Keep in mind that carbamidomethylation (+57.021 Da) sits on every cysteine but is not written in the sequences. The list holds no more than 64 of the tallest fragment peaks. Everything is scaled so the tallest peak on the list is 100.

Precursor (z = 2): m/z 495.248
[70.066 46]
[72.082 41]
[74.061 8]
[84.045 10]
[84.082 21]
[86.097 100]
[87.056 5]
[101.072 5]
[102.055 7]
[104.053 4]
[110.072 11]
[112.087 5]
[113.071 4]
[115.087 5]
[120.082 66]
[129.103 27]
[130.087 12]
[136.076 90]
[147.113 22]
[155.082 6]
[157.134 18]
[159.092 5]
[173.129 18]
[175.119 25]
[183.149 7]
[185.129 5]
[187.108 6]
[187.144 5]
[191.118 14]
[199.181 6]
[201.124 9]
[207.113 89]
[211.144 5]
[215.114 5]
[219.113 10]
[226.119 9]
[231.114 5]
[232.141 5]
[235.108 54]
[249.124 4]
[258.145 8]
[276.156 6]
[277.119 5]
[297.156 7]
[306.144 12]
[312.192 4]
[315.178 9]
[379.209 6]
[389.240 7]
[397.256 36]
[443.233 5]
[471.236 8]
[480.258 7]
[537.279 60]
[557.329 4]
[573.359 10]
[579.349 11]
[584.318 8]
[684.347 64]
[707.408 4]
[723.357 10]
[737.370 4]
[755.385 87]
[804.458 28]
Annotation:
imm(Y) 136.076
a2 207.113
y7 755.385
imm(F) 120.082
y6 684.347
y5 537.279
b2 235.108
y1 175.119
internal AF-CO 191.118
b3 306.144
internal AF 219.113
imm(T) 74.061
y4 480.258
y3 379.209
y2 232.141
imm(R-NH3) 112.087
internal TF-H2O 231.114
y2-NH3 215.114
internal TF 249.124
y7-H2O 737.370
Rank 1: AYAFGTFGR [very high, 99%]
PTMs: none
Chemical formula: C47H64N12O12
Explained intensity: 51%
Observed mass: 988.481 Da
Order taken from the database: A1-Y2

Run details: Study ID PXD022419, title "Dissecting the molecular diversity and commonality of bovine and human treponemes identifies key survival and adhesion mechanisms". Sample conditions: organism: Treponema phagedenis; material: cell pellet. Digestion protease: trypsin. The measurements were made on Q Exactive.